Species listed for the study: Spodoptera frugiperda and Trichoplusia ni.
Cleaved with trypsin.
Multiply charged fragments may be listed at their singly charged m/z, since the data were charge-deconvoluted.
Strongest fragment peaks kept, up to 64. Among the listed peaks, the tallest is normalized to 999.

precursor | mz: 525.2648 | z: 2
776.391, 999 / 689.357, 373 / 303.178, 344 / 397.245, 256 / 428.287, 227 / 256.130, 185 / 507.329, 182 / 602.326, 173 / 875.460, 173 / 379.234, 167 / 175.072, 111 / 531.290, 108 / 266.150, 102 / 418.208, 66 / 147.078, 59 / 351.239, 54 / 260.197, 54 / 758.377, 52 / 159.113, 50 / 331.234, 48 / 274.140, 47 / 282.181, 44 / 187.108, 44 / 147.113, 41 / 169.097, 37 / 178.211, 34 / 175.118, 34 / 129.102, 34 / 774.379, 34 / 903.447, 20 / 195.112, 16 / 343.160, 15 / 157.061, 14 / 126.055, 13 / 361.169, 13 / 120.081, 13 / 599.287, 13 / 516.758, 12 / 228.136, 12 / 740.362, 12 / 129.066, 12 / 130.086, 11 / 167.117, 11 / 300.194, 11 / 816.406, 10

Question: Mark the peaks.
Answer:
a2	147.08
b2-H2O	157.06
int SV-CO	159.11
int SV-H2O	169.10
b2	175.07
y1	175.12
int SV	187.11
b3-H2O	256.13
b3	274.14
y2	303.18
b4-H2O	343.16
b4	361.17
y3	418.21
prec-NH3++	516.76
y4	531.29
y5	602.33
y6	689.36
y7-H2O	758.38
y7	776.39
y8	875.46

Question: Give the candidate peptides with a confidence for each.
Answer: SSVSSAIDQR
P(correct): 99%
Next best: none

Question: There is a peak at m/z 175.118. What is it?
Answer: It is y1 at m/z 175.118: the last residue (R), charge 1+.